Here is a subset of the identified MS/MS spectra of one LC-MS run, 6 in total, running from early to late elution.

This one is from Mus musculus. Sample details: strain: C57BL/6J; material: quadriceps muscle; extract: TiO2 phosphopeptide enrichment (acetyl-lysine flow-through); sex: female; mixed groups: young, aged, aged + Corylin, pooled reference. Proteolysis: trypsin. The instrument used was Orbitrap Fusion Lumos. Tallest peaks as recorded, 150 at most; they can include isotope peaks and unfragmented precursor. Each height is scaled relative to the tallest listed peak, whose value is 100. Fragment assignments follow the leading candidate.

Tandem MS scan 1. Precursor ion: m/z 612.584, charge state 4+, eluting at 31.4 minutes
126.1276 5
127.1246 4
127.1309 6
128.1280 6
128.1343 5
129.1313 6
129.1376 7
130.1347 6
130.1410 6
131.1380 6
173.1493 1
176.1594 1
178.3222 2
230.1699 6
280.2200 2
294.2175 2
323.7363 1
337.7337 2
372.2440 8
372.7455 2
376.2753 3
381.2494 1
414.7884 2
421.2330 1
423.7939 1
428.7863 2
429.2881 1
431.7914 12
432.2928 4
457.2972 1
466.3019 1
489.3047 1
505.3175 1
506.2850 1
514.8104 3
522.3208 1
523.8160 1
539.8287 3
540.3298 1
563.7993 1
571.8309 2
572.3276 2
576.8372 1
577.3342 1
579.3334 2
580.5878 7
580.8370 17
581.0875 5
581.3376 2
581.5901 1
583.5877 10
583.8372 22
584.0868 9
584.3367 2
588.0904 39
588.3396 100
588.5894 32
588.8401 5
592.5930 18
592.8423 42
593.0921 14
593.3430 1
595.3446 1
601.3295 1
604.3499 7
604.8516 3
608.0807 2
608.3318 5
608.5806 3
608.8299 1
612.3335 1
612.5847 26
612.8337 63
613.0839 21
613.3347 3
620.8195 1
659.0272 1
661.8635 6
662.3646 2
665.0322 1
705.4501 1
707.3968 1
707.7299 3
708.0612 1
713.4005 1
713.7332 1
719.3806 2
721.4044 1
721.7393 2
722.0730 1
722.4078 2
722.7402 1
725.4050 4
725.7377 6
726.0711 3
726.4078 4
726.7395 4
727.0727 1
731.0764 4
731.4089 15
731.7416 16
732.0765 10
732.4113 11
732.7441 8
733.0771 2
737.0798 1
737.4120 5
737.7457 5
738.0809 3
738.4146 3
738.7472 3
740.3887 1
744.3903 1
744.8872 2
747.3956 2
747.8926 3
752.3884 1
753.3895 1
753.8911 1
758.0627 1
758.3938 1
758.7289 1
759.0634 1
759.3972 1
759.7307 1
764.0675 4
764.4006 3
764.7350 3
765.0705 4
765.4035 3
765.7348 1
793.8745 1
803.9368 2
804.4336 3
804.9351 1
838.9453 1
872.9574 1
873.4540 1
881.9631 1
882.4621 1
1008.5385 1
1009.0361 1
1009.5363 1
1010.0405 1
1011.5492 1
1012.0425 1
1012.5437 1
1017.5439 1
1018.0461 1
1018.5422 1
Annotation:
376.2753: y1 +K(+229.16)
505.3175: y2 +E
431.7914: y3^2 +K(+229.16)
489.3047: y4^2 +D
539.8287: y5^2 +T
604.3499: y6^2 +E
661.8635: y7^2 +D
747.3956: y9^2 +GN
803.9368: y10^2 +L
294.2175: b1^2 +(+229.16)-K(+229.16)
337.7337: b2^2 +S
421.2330: b3^2 +S(+79.97)
506.2850: b5^2 +LG
620.8195: b7^2 +ND
595.3446: y6-H2O^2
881.9631: y12-H3PO4^2
372.2440: b3-H3PO4^2
428.7863: b4-H3PO4^2
457.2972: b5-H3PO4^2
571.8309: b7-H3PO4^2
744.3903: b10-H3PO4^2
588.0904: prec-H3PO4^4
608.0807: prec-H2O^4
608.3318: prec-NH3^4
612.5847: prec^4
230.1699: tag ion
126.1276: reporter
127.1246: reporter
127.1309: reporter
128.1280: reporter
128.1343: reporter
129.1313: reporter
129.1376: reporter
130.1347: reporter
130.1410: reporter
131.1380: reporter
372.7455: b3-H3PO4^2 M+1
429.2881: b4-H3PO4^2 M+1
432.2928: y3^2 M+1
540.3298: y5^2 M+1
572.3276: b7-H3PO4^2 M+1
588.3396: prec-H3PO4^4 M+1
588.5894: prec-H3PO4^4 M+2
588.8401: prec-H3PO4^4 M+3
604.8516: y6^2 M+1
608.5806: prec-NH3^4 M+1
608.8299: prec-NH3^4 M+2
612.8337: prec^4 M+1
613.0839: prec^4 M+2
613.3347: prec^4 M+3
662.3646: y7^2 M+1
744.8872: b10-H3PO4^2 M+1
747.8926: y9^2 M+1
804.4336: y10^2 M+1
804.9351: y10^2 M+2
882.4621: y12-H3PO4^2 M+1
Peptide candidates: {"(+229.16)-K(+229.16)SS(+79.97)LGNDETDK(+229.16)EK(+229.16)": 0.85, "(+229.16)-K(+229.16)S(+79.97)SLGNDETDK(+229.16)EK(+229.16)": 0.10}
Localization is not certain.
Bond coverage: 12 of 12 | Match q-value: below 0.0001 | Organism: Mus musculus | Measured neutral mass: 2446.307 Da

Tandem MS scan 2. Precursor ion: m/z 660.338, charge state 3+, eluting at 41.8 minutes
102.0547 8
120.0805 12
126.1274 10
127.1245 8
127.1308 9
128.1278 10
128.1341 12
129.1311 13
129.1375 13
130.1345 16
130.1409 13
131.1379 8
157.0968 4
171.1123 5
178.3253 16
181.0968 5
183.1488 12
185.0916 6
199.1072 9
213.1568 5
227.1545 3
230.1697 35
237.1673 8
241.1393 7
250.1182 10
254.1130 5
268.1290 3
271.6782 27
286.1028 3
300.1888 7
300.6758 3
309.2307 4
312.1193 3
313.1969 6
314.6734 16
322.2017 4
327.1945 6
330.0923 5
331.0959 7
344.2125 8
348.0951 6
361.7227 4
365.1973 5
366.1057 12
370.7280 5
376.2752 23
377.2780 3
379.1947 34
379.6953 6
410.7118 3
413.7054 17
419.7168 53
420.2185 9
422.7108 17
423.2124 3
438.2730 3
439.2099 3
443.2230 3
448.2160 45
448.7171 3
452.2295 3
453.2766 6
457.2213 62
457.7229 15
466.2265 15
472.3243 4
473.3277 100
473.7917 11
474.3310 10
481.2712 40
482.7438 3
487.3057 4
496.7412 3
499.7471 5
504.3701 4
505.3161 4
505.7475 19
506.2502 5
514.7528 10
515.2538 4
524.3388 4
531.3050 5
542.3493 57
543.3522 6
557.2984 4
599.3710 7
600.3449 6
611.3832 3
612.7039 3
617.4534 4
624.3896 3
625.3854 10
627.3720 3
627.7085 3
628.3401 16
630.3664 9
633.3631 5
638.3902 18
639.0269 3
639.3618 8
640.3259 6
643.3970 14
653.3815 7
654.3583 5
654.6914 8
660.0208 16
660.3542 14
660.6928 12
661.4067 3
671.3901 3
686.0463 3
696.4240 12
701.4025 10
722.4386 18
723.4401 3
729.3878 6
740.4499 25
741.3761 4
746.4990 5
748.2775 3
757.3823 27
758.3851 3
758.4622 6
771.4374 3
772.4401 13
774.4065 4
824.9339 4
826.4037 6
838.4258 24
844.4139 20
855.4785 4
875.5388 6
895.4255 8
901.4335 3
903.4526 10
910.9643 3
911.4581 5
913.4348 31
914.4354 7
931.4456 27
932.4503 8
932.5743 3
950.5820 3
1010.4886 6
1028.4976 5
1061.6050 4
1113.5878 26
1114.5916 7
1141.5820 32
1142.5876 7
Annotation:
376.2752: y1 +K(+229.16)
473.3277: y2 +P
237.1673: y2^2
640.3259: y3 +S(+79.97)
741.3761: y4 +T
838.4258: y5 +P
419.7168: y5^2
344.2125: b1 +(+229.16)-N
481.2712: b2 +H
241.1393: b2^2
628.3401: b3 +F
314.6734: b3^2
757.3823: b4 +E
379.1947: b4^2
844.4139: b5 +S
422.7108: b5^2
931.4456: b6 +S
466.2265: b6^2
1028.4976: b7 +P
514.7528: b7^2
1141.5820: b8 +L
542.3493: y3-H3PO4
271.6782: y3-H3PO4^2
643.3970: y4-H3PO4
322.2017: y4-H3PO4^2
740.4499: y5-H3PO4
370.7280: y5-H3PO4^2
410.7118: y5-H2O^2
950.5820: y7-H3PO4
826.4037: b5-H2O
413.7054: b5-H2O^2
913.4348: b6-H2O
457.2213: b6-H2O^2
1010.4886: b7-H2O
505.7475: b7-H2O^2
453.2766: a2
600.3449: a3
729.3878: a4
903.4526: a6
1113.5878: a8
157.0968: internal SP-CO
171.1123: internal PT-CO
181.0968: internal PT-H2O
185.0916: internal SP
199.1072: internal PT
348.0951: internal PTS(+79.97)-H2O
366.1057: internal PTS(+79.97)
102.0547: imm(E)
120.0805: imm(F)
230.1697: tag ion
126.1274: reporter
127.1245: reporter
127.1308: reporter
128.1278: reporter
128.1341: reporter
129.1311: reporter
129.1375: reporter
130.1345: reporter
130.1409: reporter
131.1379: reporter
377.2780: y1 M+1
379.6953: b4^2 M+1
420.2185: y5^2 M+1
423.2124: b5^2 M+1
457.7229: b6-H2O^2 M+1
474.3310: y2 M+1
506.2502: b7-H2O^2 M+1
515.2538: b7^2 M+1
543.3522: y3-H3PO4 M+1
758.3851: b4 M+1
914.4354: b6-H2O M+1
932.4503: b6 M+1
1114.5916: a8 M+1
1142.5876: b8 M+1
Peptide candidates: {"(+229.16)-NHFESSPLPTS(+79.97)PK(+229.16)": 0.99}
Bond coverage: 12 of 12 | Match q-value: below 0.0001 | Organism: Mus musculus | Measured neutral mass: 1977.992 Da

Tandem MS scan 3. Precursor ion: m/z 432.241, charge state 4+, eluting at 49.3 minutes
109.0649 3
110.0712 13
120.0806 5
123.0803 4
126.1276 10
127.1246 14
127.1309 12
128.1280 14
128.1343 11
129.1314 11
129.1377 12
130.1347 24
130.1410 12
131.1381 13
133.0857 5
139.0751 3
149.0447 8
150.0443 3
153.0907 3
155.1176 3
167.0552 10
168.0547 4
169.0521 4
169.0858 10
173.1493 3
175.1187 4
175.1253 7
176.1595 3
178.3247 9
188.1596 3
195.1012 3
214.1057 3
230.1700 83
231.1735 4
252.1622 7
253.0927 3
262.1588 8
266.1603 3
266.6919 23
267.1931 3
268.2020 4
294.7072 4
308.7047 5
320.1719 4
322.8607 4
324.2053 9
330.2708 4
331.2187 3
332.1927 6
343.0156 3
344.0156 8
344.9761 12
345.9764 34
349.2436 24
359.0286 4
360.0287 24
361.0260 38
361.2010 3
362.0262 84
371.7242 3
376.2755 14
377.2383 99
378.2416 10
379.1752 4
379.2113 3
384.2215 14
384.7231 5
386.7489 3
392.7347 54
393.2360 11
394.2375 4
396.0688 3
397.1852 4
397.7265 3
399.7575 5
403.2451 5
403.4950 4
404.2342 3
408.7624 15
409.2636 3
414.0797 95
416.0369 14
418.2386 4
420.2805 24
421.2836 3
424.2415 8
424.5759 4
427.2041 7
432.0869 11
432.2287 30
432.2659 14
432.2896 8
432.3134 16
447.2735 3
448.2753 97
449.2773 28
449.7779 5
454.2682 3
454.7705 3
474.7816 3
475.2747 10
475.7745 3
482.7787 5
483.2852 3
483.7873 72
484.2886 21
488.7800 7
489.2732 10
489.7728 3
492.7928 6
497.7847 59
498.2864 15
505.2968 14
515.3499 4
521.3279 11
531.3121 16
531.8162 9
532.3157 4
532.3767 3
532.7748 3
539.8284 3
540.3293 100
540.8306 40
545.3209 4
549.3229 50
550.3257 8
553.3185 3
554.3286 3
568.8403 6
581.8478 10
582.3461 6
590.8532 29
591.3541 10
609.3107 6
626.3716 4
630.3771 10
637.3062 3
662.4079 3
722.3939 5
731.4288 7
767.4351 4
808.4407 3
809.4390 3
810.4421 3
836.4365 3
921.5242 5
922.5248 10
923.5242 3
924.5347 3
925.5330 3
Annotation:
376.2755: y1 +K(+229.16)
532.3767: y2 +R
266.6919: y2^2
324.2053: y3^2 +D
392.7347: y4^2 +H
262.1588: y4^3
532.7748: y6^2 +S(+79.97)L
377.2383: b1 +(+229.16)-F
448.2753: b2 +A
549.3229: b3 +T
662.4079: b4 +L
515.3499: y2-NH3
630.3771: y3-NH3
767.4351: y4-NH3
384.2215: y4-NH3^2
483.7873: y6-H3PO4^2
540.3293: y7-H3PO4^2
590.8532: y8-H3PO4^2
626.3716: y9-H3PO4^2
531.3121: b3-H2O
731.4288: b5-H3PO4
349.2436: a1
420.2805: a2
521.3279: a3
253.0927: internal HD
110.0712: imm(H)
120.0806: imm(F)
230.1700: tag ion
126.1276: reporter
127.1246: reporter
127.1309: reporter
128.1280: reporter
128.1343: reporter
129.1314: reporter
129.1377: reporter
130.1347: reporter
130.1410: reporter
131.1381: reporter
231.1735: tag ion M+1
267.1931: y2^2 M+1
378.2416: b1 M+1
384.7231: y4-NH3^2 M+1
393.2360: y4^2 M+1
421.2836: a2 M+1
449.2773: b2 M+1
484.2886: y6-H3PO4^2 M+1
532.3157: b3-H2O M+1
540.8306: y7-H3PO4^2 M+1
550.3257: b3 M+1
591.3541: y8-H3PO4^2 M+1
Peptide candidates: {"(+229.16)-FATLS(+79.97)LHDRK(+229.16)": 0.99}
Bond coverage: 8 of 9 | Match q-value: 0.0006 | Organism: Mus musculus | Measured neutral mass: 1724.935 Da

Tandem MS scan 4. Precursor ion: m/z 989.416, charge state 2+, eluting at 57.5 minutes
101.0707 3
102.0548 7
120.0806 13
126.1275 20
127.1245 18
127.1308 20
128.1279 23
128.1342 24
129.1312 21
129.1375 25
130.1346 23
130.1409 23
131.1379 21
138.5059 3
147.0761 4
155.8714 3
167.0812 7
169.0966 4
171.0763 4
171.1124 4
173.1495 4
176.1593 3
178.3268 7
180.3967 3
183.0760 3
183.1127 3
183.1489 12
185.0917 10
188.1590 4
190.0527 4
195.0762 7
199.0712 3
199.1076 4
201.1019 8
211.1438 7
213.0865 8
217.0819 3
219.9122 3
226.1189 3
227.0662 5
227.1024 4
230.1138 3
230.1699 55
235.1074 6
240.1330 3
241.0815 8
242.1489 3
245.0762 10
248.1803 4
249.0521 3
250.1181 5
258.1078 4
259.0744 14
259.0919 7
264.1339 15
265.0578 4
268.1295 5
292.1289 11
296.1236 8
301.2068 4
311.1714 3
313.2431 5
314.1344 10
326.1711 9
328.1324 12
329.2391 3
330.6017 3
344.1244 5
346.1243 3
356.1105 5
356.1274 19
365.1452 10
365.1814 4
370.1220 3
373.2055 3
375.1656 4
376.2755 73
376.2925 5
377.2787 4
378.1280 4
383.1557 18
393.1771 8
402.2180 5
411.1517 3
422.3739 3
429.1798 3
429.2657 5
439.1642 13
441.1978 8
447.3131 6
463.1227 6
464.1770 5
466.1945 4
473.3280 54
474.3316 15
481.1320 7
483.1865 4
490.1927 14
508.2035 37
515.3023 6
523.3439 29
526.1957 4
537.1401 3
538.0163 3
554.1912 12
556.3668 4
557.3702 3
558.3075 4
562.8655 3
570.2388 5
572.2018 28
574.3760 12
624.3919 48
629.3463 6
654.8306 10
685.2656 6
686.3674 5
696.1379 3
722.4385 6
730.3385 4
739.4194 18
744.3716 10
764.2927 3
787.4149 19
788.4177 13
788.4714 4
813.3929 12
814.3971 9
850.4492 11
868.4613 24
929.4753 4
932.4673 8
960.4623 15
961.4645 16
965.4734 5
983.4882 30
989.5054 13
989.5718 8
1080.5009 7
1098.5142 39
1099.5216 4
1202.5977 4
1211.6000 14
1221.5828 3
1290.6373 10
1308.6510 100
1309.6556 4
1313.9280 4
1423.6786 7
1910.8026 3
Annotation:
376.2755: y1 +K(+229.16)
523.3439: y2 +F
624.3919: y3 +T
739.4194: y4 +D
868.4613: y5 +E
983.4882: y6 +D
1098.5142: y7 +D
1211.6000: y8 +L
1308.6510: y9 +P
654.8306: y9^2
1423.6786: y10 +D
190.0527: b1 +(+42.01)-M(+15.99)
850.4492: y5-H2O
965.4734: y6-H2O
1080.5009: y7-H2O
1290.6373: y9-H2O
259.0744: b2-H3PO4
356.1274: b3-H3PO4
537.1401: b4-H2O
572.2018: b5-H3PO4
171.1124: internal PT-CO
183.1489: internal PL-CO
185.0917: internal DP-CO
199.0712: internal TD-H2O
199.1076: internal PT
211.1438: internal PL
213.0865: internal DP
217.0819: internal TD
227.0662: internal DE-H2O
245.0762: internal DE
265.0578: internal S(+79.97)P
296.1236: internal PTD-H2O
314.1344: internal PTD
326.1711: internal DPL
346.1243: internal EDT
441.1978: internal DPLD
481.1320: internal S(+79.97)PTD
570.2388: internal PLDDE
685.2656: internal PLDDED
102.0548: imm(E)
120.0806: imm(F)
230.1699: tag ion
126.1275: reporter
127.1245: reporter
127.1308: reporter
128.1279: reporter
128.1342: reporter
129.1312: reporter
129.1375: reporter
130.1346: reporter
130.1409: reporter
131.1379: reporter
377.2787: y1 M+1
1099.5216: y7 M+1
1309.6556: y9 M+1
Peptide candidates: {"(+42.01)-M(+15.99)S(+79.97)PTDPLDDEDTFK(+229.16)": 0.99}
Bond coverage: 11 of 13 | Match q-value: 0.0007 | Organism: Mus musculus | Measured neutral mass: 1976.817 Da

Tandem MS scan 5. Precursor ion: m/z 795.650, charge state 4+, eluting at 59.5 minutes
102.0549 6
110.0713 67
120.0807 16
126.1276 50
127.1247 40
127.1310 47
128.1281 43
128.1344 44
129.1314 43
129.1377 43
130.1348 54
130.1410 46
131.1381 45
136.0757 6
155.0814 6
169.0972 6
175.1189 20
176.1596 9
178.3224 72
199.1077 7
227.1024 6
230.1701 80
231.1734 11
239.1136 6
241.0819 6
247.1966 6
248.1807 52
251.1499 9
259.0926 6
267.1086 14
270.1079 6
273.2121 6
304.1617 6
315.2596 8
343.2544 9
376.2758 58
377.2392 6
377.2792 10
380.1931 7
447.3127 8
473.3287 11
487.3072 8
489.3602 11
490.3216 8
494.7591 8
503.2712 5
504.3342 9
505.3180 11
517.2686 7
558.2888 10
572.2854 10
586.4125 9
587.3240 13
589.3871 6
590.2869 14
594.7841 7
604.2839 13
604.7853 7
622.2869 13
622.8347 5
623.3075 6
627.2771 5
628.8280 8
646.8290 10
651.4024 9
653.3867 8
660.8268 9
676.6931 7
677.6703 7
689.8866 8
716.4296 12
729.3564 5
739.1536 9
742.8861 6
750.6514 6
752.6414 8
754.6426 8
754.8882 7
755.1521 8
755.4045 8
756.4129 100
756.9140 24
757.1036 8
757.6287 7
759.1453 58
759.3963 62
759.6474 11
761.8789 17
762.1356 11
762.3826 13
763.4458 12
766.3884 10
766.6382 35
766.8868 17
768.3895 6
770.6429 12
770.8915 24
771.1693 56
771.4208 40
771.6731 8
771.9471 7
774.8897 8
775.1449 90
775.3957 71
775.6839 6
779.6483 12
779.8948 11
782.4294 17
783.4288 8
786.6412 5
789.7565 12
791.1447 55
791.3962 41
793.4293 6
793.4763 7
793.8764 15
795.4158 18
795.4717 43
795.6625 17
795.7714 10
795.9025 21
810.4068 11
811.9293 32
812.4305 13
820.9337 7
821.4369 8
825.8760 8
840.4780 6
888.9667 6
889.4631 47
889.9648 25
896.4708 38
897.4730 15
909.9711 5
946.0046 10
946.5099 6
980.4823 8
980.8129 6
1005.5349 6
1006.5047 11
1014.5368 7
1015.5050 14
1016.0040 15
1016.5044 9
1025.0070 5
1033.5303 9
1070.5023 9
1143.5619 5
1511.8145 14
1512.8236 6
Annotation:
175.1189: y1 +R
304.1617: y2 +E
622.8347: y7^2
1511.8145: y10 +PAV
756.4129: y10^2
820.9337: y11^2 +E
889.4631: y12^2 +H
946.0046: y13^2 +L
1014.5368: y14^2 +H
676.6931: y14^3
343.2544: b1 +(+229.16)-I
587.3240: b3 +ED
1025.0070: b16^2
811.9293: y11-H2O^2
1005.5349: y14-H2O^2
315.2596: a1
791.1447: prec-H2O^4
791.3962: prec-NH3^4
380.1931: internal LHE
102.0549: imm(E)
110.0713: imm(H)
136.0757: imm(Y)
230.1701: tag ion
126.1276: reporter
127.1247: reporter
127.1310: reporter
128.1281: reporter
128.1344: reporter
129.1314: reporter
129.1377: reporter
130.1348: reporter
130.1410: reporter
131.1381: reporter
231.1734: tag ion M+1
756.9140: y10^2 M+1
812.4305: y11-H2O^2 M+1
821.4369: y11^2 M+1
889.9648: y12^2 M+1
946.5099: y13^2 M+1
1512.8236: y10 M+1
Peptide candidates: {"(+229.16)-IEDMAMMTHLHEPAVLY(+79.97)NLK(+229.16)ER": 0.90}
Bond coverage: 11 of 21 | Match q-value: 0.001 | Measured neutral mass: 3178.571 Da

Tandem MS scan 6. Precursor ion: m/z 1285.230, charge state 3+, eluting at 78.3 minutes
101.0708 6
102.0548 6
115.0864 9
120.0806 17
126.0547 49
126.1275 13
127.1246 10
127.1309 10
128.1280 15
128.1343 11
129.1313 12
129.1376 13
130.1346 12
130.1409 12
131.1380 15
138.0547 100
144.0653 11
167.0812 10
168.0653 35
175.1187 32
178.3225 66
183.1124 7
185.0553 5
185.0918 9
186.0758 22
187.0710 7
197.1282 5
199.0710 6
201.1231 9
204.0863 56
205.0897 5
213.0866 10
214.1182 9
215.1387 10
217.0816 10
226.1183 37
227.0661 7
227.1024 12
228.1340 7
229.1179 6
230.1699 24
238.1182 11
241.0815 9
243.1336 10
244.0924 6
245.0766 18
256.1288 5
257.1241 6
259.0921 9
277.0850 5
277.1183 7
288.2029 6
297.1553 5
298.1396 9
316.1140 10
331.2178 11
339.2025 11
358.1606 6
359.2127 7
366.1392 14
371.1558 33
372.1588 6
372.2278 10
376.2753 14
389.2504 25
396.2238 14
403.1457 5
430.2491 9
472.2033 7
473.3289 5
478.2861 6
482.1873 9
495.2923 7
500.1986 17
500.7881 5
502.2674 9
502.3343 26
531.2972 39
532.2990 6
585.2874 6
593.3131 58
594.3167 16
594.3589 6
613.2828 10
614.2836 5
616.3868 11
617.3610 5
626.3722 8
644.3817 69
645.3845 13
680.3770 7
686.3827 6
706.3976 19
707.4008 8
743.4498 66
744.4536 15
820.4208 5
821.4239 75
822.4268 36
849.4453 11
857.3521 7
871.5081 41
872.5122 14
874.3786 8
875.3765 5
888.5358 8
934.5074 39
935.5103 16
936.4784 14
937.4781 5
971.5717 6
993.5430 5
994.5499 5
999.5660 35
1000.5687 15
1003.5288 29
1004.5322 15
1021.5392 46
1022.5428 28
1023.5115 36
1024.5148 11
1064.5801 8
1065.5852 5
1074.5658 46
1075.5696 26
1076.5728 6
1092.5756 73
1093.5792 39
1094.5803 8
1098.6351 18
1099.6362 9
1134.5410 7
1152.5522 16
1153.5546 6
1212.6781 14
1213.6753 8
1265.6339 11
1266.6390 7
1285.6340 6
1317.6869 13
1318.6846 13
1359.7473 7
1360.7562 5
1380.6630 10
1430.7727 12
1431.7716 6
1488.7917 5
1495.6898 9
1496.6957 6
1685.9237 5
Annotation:
175.1187: y1 +R
288.2029: y2 +I
389.2504: y3 +T
502.3343: y4 +I
617.3610: y5 +D
359.2127: b1 +(+229.16)-E
430.2491: b2 +A
531.2972: b3 +T
644.3817: b4 +I
743.4498: b5 +V
871.5081: b6 +Q
999.5660: b7 +Q
1098.6351: b8 +V
1212.6781: b9 +N
1359.7473: b10 +F
372.2278: y3-NH3
686.3827: y6-H3PO4
849.4453: y7-H3PO4
936.4784: y8-H3PO4
1023.5115: y9-H3PO4
1152.5522: y10-H3PO4
1265.6339: y11-H3PO4
1380.6630: y12-H3PO4
1495.6898: y13-H3PO4
626.3722: b4-H2O
1488.7917: b11-H2O
331.2178: a1
616.3868: a4
971.5717: a7
316.1140: internal EEG
358.1606: internal DLE
101.0708: imm(Q)
102.0548: imm(E)
120.0806: imm(F)
230.1699: tag ion
126.1275: reporter
127.1246: reporter
127.1309: reporter
128.1280: reporter
128.1343: reporter
129.1313: reporter
129.1376: reporter
130.1346: reporter
130.1409: reporter
131.1380: reporter
532.2990: b3 M+1
645.3845: b4 M+1
744.4536: b5 M+1
872.5122: b6 M+1
937.4781: y8-H3PO4 M+1
1000.5687: b7 M+1
1024.5148: y9-H3PO4 M+1
1099.6362: b8 M+1
1153.5546: y10-H3PO4 M+1
1213.6753: b9 M+1
1266.6390: y11-H3PO4 M+1
1360.7562: b10 M+1
1496.6957: y13-H3PO4 M+1
Peptide candidates: {"(+229.16)-EATIVQQVNFFEEGET(+79.97)EDDLESSYS(+79.97)DITIR": 0.95}
Bond coverage: 15 of 29 | Organism: Mus musculus | Measured neutral mass: 3852.668 Da